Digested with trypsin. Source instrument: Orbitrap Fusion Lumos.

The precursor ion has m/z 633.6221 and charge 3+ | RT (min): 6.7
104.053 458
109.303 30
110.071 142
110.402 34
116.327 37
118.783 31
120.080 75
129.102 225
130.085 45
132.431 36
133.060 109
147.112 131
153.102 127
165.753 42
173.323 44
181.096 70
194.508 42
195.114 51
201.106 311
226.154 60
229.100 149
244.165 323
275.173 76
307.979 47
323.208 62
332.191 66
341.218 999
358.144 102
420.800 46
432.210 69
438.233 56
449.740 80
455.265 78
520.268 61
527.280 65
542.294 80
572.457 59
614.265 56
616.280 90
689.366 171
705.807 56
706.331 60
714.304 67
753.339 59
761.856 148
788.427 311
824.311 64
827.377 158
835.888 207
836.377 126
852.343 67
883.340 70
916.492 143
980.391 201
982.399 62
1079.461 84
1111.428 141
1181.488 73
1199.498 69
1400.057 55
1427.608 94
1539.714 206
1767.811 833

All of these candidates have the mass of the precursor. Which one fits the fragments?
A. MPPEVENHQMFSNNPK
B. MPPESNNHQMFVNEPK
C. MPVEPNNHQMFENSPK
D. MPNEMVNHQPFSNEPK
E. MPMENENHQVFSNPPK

E fits best. How many b and y ions match? 7 for A, 5 for B, 6 for C, 5 for D and 14 for E.

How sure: 99%
Ion assignments: 104.05 = Imm-M, 110.07 = Imm-H, 120.08 = Imm-F, 129.10 = y1-H2O+, 130.09 = y1-NH3+, 147.11 = y1+, 195.11 = internal-PP, 201.11 = a2+, 226.15 = y2-H2O+, 229.10 = b2+, 244.17 = y2+, 323.21 = y3-H2O+, 341.22 = y3+, 358.14 = internal-PME, 438.23 = y4-NH3+, 449.74 = y8-H2O++, 455.27 = y4+, 527.28 = y9++, 542.29 = y5+, 689.37 = y6+, 761.86 = y13-NH3++, 788.43 = y7+, 827.38 = y14-NH3++, 835.89 = y14++, 916.49 = y8+, 1111.43 = b9+, 1539.71 = y13+, 1767.81 = y15+